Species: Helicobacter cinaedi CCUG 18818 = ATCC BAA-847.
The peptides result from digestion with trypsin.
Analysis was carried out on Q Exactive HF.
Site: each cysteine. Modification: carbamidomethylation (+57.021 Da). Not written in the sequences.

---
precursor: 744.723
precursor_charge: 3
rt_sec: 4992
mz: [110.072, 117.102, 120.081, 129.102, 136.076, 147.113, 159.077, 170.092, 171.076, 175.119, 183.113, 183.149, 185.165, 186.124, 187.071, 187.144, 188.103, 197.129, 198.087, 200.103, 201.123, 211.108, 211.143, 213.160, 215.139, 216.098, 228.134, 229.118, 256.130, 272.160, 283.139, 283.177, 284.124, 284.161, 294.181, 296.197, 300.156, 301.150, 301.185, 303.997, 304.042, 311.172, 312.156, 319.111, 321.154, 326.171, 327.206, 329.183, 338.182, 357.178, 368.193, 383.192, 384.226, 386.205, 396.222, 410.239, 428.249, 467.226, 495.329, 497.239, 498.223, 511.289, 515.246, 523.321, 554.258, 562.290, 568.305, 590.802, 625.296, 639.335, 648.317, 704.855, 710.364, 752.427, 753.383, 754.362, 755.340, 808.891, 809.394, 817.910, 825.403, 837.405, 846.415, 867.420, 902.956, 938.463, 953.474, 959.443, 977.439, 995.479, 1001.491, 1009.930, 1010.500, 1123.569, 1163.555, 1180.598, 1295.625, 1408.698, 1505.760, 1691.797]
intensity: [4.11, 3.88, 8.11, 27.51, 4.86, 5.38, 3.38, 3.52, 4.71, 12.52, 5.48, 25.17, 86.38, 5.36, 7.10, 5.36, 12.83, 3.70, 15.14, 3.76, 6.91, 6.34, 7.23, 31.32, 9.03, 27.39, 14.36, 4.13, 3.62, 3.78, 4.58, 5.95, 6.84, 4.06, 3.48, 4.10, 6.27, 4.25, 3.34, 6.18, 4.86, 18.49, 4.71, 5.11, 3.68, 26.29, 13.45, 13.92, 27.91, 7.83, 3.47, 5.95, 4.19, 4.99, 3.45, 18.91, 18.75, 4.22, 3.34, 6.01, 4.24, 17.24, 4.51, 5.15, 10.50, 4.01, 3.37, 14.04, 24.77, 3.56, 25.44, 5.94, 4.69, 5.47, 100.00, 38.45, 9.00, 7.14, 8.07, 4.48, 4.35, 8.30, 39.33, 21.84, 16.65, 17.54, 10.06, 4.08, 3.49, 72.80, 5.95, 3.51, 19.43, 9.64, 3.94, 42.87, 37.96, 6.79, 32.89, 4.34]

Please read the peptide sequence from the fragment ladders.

Since the precursor at m/z 744.723 has charge 3+, its neutral mass is 2231.147 Da.

y series, C-terminal residue first, counted from water plus a proton (19.018):
y1 175.119: +156.101 = R
y2 338.182: +163.063 = Y
y3 467.226: +129.044 = E
y4 554.258: +87.032 = S
y5 625.296: +71.038 = A
y7 867.420: +242.124 = a gap that could be E + L/I, or K + N
y8 938.463: +71.043 = A
y9 995.479: +57.016 = G
y10 1123.569: +128.090 = K
y11 1180.598: +57.029 = G
y12 1295.625: +115.027 = D
y13 1408.698: +113.073 = L/I
y14 1505.760: +97.062 = P
What is left from the last y ion to MH+: 726.39 = a stretch that the mass alone does not identify

Beginning at a proton (1.007), read the b ions from the N-terminus:
b2 213.160: +212.153 = a gap that could be L/I + V
b3 327.206: +114.046 = N
b4 428.249: +101.043 = T

b 428.249 plus y 1505.760 differs from the neutral mass plus two protons by 299.15 = a gap that could be L/I + W

So far the sequence reads <gap 212.153>NT<gap 299.15>PLDGKGA<gap 242.124>ASEYR, with masses in place of the unread parts. Each L may be isoleucine.

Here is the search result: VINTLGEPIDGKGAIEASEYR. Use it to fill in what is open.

212.153 Da is VI, whose residues add up to 212.152.
299.15 Da is LGE, whose residues add up to 299.148.
242.124 Da is IE, whose residues add up to 242.127.
Whole peptide: calculated 2231.143 Da, measured 2231.147.

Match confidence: 99%
Fragment ions: 136.076: immonium Y, 159.077: int. AS, 175.119: y_1, 183.149: int. PI-CO, 185.165: a_2, 186.124: int. GK, 187.071: int. GE, 187.144: int. TL-CO, 188.103: int. NT-CO, 197.129: int. TL-H2O, 198.087: int. NT-H2O, 201.123: int. ID-CO, 211.143: int. PI, 213.160: b_2, 215.139: int. TL, 216.098: int. NT, 228.134: int. IN, 229.118: int. ID, 272.160: int. TLG, 284.124: int. GEP, 300.156: int. LGE, 301.150: int. DGK, 311.172: int. INT-H2O, 321.154: y_2-NH3, 326.171: int. PID, 327.206: b_3, 329.183: int. INT, 338.182: y_2, 383.192: int. PIDG, 386.205: int. NTLG, 410.239: b_4-H2O, 428.249: b_4, 467.226: y_3, 511.289: int. PIDGK, 523.321: b_5-H2O, 554.258: y_4, 562.290: y_10++, 568.305: int. PIDGKG, 590.802: y_11++, 625.296: y_5, 639.335: b_13-NH3++, 648.317: y_12++, 704.855: y_13++, 710.364: b_7-NH3, 753.383: y_14++, 808.891: y_15-H2O++, 809.394: y_15-NH3++, 817.910: y_15++, 837.405: y_16-H2O++, 846.415: y_16++, 867.420: y_7, 902.956: y_17++, 938.463: y_8, 953.474: y_18++, 995.479: y_9, 1001.491: y_19-H2O++, 1010.500: y_19++, 1123.569: y_10, 1163.555: y_11-NH3, 1180.598: y_11, 1295.625: y_12, 1408.698: y_13, 1505.760: y_14